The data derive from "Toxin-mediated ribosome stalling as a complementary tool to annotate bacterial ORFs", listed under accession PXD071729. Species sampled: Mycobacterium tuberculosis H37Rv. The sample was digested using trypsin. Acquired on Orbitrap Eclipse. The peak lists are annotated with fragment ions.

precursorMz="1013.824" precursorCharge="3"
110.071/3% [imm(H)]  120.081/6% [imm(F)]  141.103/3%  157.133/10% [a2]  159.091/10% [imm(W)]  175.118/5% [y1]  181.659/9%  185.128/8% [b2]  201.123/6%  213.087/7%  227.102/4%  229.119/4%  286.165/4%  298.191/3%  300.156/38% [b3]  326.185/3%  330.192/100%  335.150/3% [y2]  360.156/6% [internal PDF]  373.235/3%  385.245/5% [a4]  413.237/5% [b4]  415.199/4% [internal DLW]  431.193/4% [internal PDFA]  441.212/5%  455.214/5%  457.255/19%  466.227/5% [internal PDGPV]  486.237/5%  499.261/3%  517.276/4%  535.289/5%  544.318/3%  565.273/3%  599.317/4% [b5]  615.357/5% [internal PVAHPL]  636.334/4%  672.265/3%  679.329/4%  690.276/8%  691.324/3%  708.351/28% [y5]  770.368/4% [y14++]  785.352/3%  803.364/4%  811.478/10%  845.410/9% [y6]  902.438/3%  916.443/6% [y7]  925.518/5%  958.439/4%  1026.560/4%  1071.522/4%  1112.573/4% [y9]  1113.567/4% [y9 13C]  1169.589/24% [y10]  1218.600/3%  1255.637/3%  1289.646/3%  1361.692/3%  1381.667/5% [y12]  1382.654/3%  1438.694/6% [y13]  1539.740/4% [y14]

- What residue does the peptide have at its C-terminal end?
  It is arginine (R).

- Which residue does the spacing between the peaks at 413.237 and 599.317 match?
  The gap amounts to 186.080; the matching residue is tryptophan (W) at residue mass 186.079.

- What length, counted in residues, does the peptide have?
  28 residues long.

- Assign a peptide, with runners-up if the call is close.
  ALDLWPDFAGSDLVTGPDGPVAHPLYC(+57.02)R
ID confidence: 0.99